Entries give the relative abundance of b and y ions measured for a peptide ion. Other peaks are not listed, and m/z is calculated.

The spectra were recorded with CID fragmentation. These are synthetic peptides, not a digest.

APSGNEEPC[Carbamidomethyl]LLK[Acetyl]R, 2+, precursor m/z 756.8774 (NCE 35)
```
• 828.476 , 100.0 = y6
• 957.519 , 31.0 = y7
• 721.359 , 21.0 = y12++
• 685.279 , 19.0 = b7
• 1086.561 , 12.0 = y8
• 1344.658 , 10.0 = y11
• 458.309 , 8.0 = y3
• 345.224 , 7.0 = y2
• 556.236 , 7.0 = b6
• 1200.604 , 6.0 = y9
• 1257.626 , 6.0 = y10
• 1338.636 , 6.0 = b12
• 1168.530 , 5.0 = b11
• 571.393 , 4.0 = y4
• 629.316 , 4.0 = y10++
• 427.194 , 3.0 = b5
• 672.832 , 3.0 = y11++
• 731.423 , 3.0 = y5
• 1055.446 , 3.0 = b10
• 414.742 , 2.0 = y6++
• 669.822 , 2.0 = b12++
• 256.129 , 1.0 = b3
• 942.362 , 1.0 = b9
```

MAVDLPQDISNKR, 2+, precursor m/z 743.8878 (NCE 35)
```
• 957.511 , 100.0 = y8
• 617.373 , 18.0 = y5
• 479.259 , 14.0 = y8++
• 642.849 , 14.0 = y11++
• 1070.519 , 14.0 = b10
• 430.733 , 12.0 = y7++
• 593.315 , 11.0 = y10++
• 417.180 , 10.0 = b4
• 504.289 , 9.0 = y4
• 1185.622 , 9.0 = y10
• 530.264 , 7.0 = b5
• 732.400 , 6.0 = y6
• 678.367 , 5.0 = y12++
• 870.403 , 5.0 = b8
• 860.458 , 4.0 = y7
• 302.153 , 2.0 = b3
• 983.487 , 2.0 = b9
• 1284.691 , 2.0 = y11
```

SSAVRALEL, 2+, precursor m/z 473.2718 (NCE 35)
```
• 685.399 , 100.0 = b7
• 407.725 , 93.0 = b8++
• 814.442 , 75.0 = b8
• 261.145 , 28.0 = y2
• 771.472 , 28.0 = y7
• 601.367 , 20.0 = y5
• 700.435 , 15.0 = y6
• 501.278 , 13.0 = b5
• 386.240 , 10.0 = y7++
• 345.177 , 9.0 = b4
• 175.071 , 8.0 = b2
• 429.756 , 8.0 = y8++
• 445.266 , 8.0 = y4
• 572.315 , 8.0 = b6
• 246.108 , 5.0 = b3
• 374.229 , 4.0 = y3
• 343.203 , 3.0 = b7++
```

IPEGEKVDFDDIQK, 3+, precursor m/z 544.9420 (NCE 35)
```
• 760.367 , 100.0 = y13++
• 711.841 , 26.3 = y12++
• 647.320 , 18.4 = y11++
• 623.285 , 10.5 = b11++
• 765.378 , 7.9 = y6
• 388.255 , 5.3 = y3
• 434.724 , 5.3 = b8++
• 503.282 , 2.6 = y4
• 526.251 , 2.6 = b5
• 618.309 , 2.6 = y5
• 743.857 , 2.6 = b13++
• 753.414 , 2.6 = b7
• 880.405 , 2.6 = y7
```

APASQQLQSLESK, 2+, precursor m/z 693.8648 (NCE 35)
```
• 658.346 , 100.0 = y12++
• 563.304 , 50.0 = y5
• 804.446 , 45.0 = y7
• 1147.595 , 43.0 = y10
• 932.505 , 41.0 = y8
• 609.820 , 28.0 = y11++
• 1218.632 , 27.0 = y11
• 824.426 , 25.0 = b8
• 1153.585 , 22.0 = b11
• 1060.563 , 21.0 = y9
• 234.145 , 16.0 = y2
• 583.283 , 14.0 = b6
• 1024.542 , 14.0 = b10
• 476.271 , 13.0 = y4
• 363.187 , 12.0 = y3
• 455.225 , 12.0 = b5
• 530.785 , 9.0 = y9++
• 240.134 , 6.0 = b3
• 327.166 , 6.0 = b4
• 911.458 , 6.0 = b9
• 402.727 , 4.0 = y7++
• 466.756 , 4.0 = y8++
• 574.301 , 3.0 = y10++
• 1240.617 , 3.0 = b12
• 346.185 , 2.0 = y6++
```

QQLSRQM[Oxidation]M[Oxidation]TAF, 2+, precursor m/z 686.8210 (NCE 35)
```
• 604.282 , 100.0 = b10++
• 568.763 , 18.0 = b9++
• 622.792 , 8.0 = y10++
• 613.342 , 7.0 = b5
• 1003.434 , 7.0 = y8
• 1116.518 , 7.0 = y9
• 518.239 , 5.0 = b8++
• 632.242 , 5.0 = y5
• 916.402 , 5.0 = y7
• 485.206 , 4.0 = y4
• 760.300 , 4.0 = y6
• 888.436 , 4.0 = b7
• 1035.471 , 4.0 = b8
• 338.171 , 3.0 = y3
• 558.762 , 3.0 = y9++
• 237.123 , 2.0 = y2
• 257.124 , 2.0 = b2
• 370.208 , 2.0 = b3
• 502.220 , 2.0 = y8++
• 741.400 , 2.0 = b6
• 307.174 , 1.0 = b5++
```

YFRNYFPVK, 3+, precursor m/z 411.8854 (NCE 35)
```
• 343.234 , 100.0 = y3
• 462.259 , 58.4 = y7++
• 535.793 , 38.5 = y8++
• 446.211 , 21.5 = b6++
• 490.302 , 18.5 = y4
• 372.677 , 12.3 = b5++
• 744.346 , 10.8 = b5
• 147.113 , 9.2 = y1
• 311.139 , 6.2 = b2
• 581.283 , 6.2 = b4
• 172.121 , 4.6 = y3++
• 494.737 , 4.6 = b7++
• 246.181 , 3.1 = y2
• 544.272 , 3.1 = b8++
• 891.415 , 3.1 = b6
• 467.240 , 1.5 = b3
```

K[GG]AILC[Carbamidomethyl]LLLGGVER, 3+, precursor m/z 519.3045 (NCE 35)
```
• 463.778 , 100.0 = b7++
• 630.357 , 53.0 = y6
• 460.251 , 52.0 = y4
• 548.831 , 42.0 = b9++
• 926.549 , 27.0 = b7
• 407.236 , 20.0 = b6++
• 315.682 , 19.0 = y6++
• 813.465 , 18.0 = b6
• 175.119 , 12.0 = y1
• 372.224 , 10.0 = y7++
• 577.342 , 9.0 = b10++
• 626.876 , 9.0 = b11++
• 743.441 , 9.0 = y7
• 304.162 , 8.0 = y2
• 403.230 , 7.0 = y3
• 427.266 , 7.0 = b3
• 540.350 , 7.0 = b4
• 700.381 , 7.0 = b5
• 691.397 , 4.0 = b12++
• 428.766 , 3.0 = y8++
• 214.137 , 2.0 = b3++
• 350.694 , 2.0 = b5++
• 314.182 , 1.0 = b2
• 565.324 , 1.0 = y10++
```

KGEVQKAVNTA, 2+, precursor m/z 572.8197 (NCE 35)
```
• 528.296 , 100.0 = b10++
• 840.494 , 21.0 = b8
• 542.293 , 15.0 = b5
• 477.772 , 13.0 = b9++
• 1016.537 , 13.0 = y10
• 414.235 , 8.0 = b4
• 670.388 , 8.0 = b6
• 741.425 , 6.0 = b7
• 603.346 , 5.0 = y6
• 731.405 , 4.0 = y7
• 830.473 , 4.0 = y8
• 954.537 , 4.0 = b9
• 315.166 , 3.0 = b3
• 305.146 , 2.0 = y3
• 420.751 , 2.0 = b8++
• 475.251 , 2.0 = y5
• 480.261 , 2.0 = y9++
• 959.516 , 2.0 = y9
• 191.103 , 1.0 = y2
• 508.772 , 1.0 = y10++
```

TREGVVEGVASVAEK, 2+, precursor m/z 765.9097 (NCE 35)
```
• 1384.707 , 100.0 = b14
• 1184.627 , 85.0 = b12
• 1255.664 , 84.0 = b13
• 927.489 , 57.0 = b9
• 998.527 , 52.0 = b10
• 604.330 , 42.0 = y6
• 1085.559 , 40.0 = b11
• 347.193 , 38.0 = y3
• 642.357 , 32.0 = b6
• 533.293 , 28.0 = y5
• 258.156 , 25.0 = b2
• 543.289 , 22.0 = b5
• 889.463 , 22.0 = y9
• 771.400 , 21.0 = b7
• 988.531 , 21.0 = y10
• 1273.663 , 21.0 = y13
• 828.421 , 20.0 = b8
• 446.261 , 16.0 = y4
• 760.420 , 14.0 = y8
• 1144.621 , 14.0 = y12
• 276.155 , 10.0 = y2
• 464.248 , 10.0 = b9++
• 387.199 , 8.0 = b3
• 703.398 , 6.0 = y7
• 499.767 , 5.0 = b10++
• 592.817 , 4.0 = b12++
• 715.386 , 4.0 = y14++
• 414.714 , 3.0 = b8++
• 444.220 , 3.0 = b4
• 1087.599 , 3.0 = y11
• 544.303 , 2.0 = y11++
• 628.336 , 2.0 = b13++
• 692.857 , 2.0 = b14++
• 637.335 , 1.0 = y13++
```